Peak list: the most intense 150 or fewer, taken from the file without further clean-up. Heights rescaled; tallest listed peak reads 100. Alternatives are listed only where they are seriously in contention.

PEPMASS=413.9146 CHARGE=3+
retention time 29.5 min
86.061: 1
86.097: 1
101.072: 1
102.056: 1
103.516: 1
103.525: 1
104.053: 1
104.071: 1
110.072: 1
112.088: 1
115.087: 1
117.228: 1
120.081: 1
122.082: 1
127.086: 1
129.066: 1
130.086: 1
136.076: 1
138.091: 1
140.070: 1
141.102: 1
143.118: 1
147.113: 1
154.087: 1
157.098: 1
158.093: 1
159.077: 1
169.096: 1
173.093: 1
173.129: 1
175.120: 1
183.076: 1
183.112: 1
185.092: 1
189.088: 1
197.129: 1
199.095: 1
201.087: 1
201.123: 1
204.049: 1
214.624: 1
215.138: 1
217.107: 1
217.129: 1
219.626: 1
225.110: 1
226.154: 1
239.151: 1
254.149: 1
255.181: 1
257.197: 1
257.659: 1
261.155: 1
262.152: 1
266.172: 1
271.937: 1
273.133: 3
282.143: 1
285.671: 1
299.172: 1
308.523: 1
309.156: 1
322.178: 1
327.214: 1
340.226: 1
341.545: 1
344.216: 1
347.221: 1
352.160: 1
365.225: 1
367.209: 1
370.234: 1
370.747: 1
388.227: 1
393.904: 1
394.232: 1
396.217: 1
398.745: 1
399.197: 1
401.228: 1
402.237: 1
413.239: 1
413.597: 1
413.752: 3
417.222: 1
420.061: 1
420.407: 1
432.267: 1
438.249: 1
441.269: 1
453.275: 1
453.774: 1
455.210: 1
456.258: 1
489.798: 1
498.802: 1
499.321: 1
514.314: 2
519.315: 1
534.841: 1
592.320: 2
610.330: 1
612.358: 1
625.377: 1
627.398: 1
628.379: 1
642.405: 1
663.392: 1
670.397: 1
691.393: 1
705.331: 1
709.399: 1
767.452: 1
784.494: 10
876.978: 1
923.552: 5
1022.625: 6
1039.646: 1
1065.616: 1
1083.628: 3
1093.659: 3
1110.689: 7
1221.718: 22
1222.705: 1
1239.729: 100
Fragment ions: 175.120 y1, 262.152 y2, 266.172 y4(2+), 344.216 y6(2+), 784.494 y7, 1039.646 y9, 347.221 y9(3+), 1110.689 y10, 201.087 b2, 456.258 b4, 610.330 b6, 709.399 b7, 489.798 b9(2+), 1065.616 b10, 158.093 y1-NH3, 401.228 y3-NH3, 514.314 y4-NH3, 257.659 y4-NH3(2+), 670.397 y6-NH3, 767.452 y7-NH3, 923.552 y8-NH3, 1022.625 y9-NH3, 1093.659 y10-NH3, 183.076 b2-H2O, 282.143 b3-H2O, 438.249 b4-H2O, 219.626 b4-H2O(2+), 592.320 b6-H2O, 691.393 b7-H2O, 102.056 a1, 173.093 a2, 1239.729 parent, 254.149 internal PGV, 327.214 internal AVR, 86.097 imm. L/I, 112.088 imm. R-NH3
Candidate peptides: {"EAVRPGVLRSR": "strong, 90%"}
Elemental formula: C52H94N20O15; Precursor error: +1.0 ppm; Intensity explained: 74%; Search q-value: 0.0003; Source protein: 2-aminoethanethiol dioxygenase (ADO, Q96SZ5); Position in protein: 163-173; Taxon: Homo sapiens; Residues the ladder does not order: V3-R4, L8-R9

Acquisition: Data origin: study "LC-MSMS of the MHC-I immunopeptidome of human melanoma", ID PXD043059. Organism: Homo sapiens. Sample conditions: extract: MHC class I immunoprecipitated peptides. No protease step here; the peptides were measured undigested. The mass spectrometer was orbitrap.